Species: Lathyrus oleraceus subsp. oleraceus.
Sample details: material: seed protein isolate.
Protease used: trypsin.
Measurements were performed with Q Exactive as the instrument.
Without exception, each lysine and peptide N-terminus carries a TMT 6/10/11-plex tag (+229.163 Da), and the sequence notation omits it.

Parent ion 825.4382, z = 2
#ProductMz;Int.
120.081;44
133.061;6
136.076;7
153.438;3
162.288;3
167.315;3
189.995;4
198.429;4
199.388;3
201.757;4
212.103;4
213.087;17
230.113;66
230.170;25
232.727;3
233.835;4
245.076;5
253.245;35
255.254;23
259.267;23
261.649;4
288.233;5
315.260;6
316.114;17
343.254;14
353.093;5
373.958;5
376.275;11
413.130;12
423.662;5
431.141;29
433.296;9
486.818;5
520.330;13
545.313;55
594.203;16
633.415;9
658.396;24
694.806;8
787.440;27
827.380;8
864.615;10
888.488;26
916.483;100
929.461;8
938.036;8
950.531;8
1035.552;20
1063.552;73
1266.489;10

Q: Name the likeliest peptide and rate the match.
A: LSDIEEFILMPN, probability 0.99

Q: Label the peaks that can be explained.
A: 120.08 (imm(F)); 133.06 (y(1)); 212.10 (y(2)-H2O); 213.09 (y(2)-NH3); 230.11 (y(2)); 230.17 (cleaved tag); 315.26 (a(1)); 343.25 (b(1)); 545.31 (b(3)); 658.40 (b(4)); 787.44 (b(5)); 888.49 (a(6)); 916.48 (b(6)); 1035.55 (a(7)); 1063.55 (b(7))

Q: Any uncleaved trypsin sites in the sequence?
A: Missed cleavages: none.

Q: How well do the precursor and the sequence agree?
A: With a calculated m/z of 825.4365, the error comes to +2.0 ppm.

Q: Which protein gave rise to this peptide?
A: Clathrin heavy chain (KIW84_021066, A0A9D4Y8V1, Pisum sativum), residues 1196 to 1207 (shared; other genes: 1).

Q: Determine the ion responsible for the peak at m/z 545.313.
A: m/z 545.313 corresponds to b(3), i.e. the first 3 residues (LSD), charge 1+.